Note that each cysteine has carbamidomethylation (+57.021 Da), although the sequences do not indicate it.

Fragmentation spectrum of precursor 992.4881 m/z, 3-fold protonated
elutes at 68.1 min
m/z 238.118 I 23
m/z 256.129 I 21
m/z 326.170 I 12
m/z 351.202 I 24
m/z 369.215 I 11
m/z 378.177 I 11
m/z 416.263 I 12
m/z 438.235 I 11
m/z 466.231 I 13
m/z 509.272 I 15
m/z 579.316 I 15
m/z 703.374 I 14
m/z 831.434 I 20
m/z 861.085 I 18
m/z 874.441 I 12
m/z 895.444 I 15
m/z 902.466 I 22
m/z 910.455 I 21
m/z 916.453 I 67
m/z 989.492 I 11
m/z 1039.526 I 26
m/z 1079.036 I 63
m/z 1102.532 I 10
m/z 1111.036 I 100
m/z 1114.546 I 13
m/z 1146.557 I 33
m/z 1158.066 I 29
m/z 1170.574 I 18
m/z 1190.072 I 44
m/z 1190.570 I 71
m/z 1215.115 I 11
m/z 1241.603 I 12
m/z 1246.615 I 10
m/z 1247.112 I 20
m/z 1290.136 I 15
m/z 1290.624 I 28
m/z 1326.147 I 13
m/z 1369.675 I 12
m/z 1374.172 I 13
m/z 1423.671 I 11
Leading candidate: DLPASLSAPM(ox)SAAHQLQAMHAQSAELQR - confident
PTMs: oxidation on M10
Error: +1.2 ppm
Protein: Atrophin-1 (ATN1, P54259)
Observed mass: 2974.442 Da
Residues the ladder does not order: D1-L2, P9-A13, H14-L16, S23-E25, L26-R28
Fragment matches:
y(20)++ 1111.036
y(22)++ isotope 1190.570
y(26)+++ 916.453
y(20)-CH4SO++ 1079.036
y(22)++ 1190.072
y(21)++ 1146.557
y(22)-CH4SO++ 1158.066
y(9) 1039.526
internal PAS-H2O 238.118
y(8) 902.466
internal PAS 256.129
y(23)++ isotope 1247.112
y(7) 831.434
y(10) 1170.574
y(24)++ 1290.136
b(6)-H2O 579.316
y(6) 703.374
y(26)++ 1374.172
b(5)-H2O 466.231
b(3) 326.170
y(15)++ 874.441
y(12) 1369.675
y(3) 416.263
y(11) 1241.603
internal LPAS 369.215
y(23)++ 1246.615
y(20)-NH3++ 1102.532

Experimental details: Derived from Homo sapiens. Proteins were proteolysed with trypsin. Fragmentation was carried out by HCD.